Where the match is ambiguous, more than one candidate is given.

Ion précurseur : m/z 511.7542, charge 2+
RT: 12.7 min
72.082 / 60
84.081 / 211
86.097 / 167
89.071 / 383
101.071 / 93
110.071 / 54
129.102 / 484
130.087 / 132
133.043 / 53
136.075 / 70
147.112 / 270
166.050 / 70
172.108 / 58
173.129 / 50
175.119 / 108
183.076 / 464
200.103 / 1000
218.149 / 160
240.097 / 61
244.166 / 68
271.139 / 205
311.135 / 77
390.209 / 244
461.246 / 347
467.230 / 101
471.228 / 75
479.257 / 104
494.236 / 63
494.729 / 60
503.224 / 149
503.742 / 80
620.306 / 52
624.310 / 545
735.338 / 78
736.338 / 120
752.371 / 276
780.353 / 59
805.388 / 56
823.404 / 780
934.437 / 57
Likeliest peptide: AQAQYAGTGR
Estimated probability: 0.99
Mods: none
Molecular formula: C42H67N15O15
Theoretical neutral mass: 1021.4941 Da
Explained intensity: 59%
Cleavages seen: 6 of 9
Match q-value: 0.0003
Precursor neutral mass: 1021.494 Da
Order not shown by the fragments: A1-Q2, G7-G9
Annotation: 175.119 is y1 +R | 390.209 is y4 +GTG | 461.246 is y5 +A | 624.310 is y6 +Y | 752.371 is y7 +Q | 823.404 is y8 +A | 200.103 is b2 +AQ | 271.139 is b3 +A | 735.338 is y7-NH3 | 805.388 is y8-H2O | 934.437 is y9-NH3 | 467.230 is y9-H2O(2+) | 183.076 is b2-NH3 | 172.108 is a2 | 101.071 is immonium Q | 136.075 is immonium Y

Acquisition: Proteolytic enzyme: trypsin.